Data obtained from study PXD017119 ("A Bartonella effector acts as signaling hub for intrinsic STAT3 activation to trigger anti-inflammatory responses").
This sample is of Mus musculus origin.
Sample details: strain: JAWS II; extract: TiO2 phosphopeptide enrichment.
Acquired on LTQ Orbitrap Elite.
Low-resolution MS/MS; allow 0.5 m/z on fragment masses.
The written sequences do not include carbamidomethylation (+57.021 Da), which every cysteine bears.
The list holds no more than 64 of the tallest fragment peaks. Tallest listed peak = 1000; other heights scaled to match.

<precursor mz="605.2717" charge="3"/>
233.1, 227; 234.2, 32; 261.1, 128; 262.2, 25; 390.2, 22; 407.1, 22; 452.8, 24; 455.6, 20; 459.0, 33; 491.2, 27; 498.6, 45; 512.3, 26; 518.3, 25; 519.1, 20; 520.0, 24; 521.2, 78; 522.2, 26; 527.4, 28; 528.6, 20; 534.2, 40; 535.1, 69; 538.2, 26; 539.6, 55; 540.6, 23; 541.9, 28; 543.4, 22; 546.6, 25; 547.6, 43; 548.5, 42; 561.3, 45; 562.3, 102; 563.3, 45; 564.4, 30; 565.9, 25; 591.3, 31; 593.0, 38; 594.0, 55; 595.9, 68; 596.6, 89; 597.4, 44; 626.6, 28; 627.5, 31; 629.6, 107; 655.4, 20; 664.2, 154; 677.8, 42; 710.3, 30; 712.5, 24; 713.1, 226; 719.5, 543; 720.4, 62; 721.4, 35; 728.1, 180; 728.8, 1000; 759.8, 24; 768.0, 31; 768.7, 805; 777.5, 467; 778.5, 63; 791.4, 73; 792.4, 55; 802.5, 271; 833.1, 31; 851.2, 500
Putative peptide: LFES(ph)SEHINDTSNLK (confidence 0.80) or LFESS(ph)EHINDTSNLK (confidence 0.20)
Localization is not certain.
Source protein: Protein EVI2B (Evi2b, Q8VD58)
Species: Mus musculus
Fragment ions (top candidate):
  233.1 a2+
  261.1 b2+
  390.2 b3+
  562.3 y5+
  563.3 y5+ 13C
  629.6 y11++
  664.2 y12-H3PO4++
  713.1 y12++
  728.8 b13-H3PO4++
  777.5 y13++
  791.4 y7+
  851.2 y14++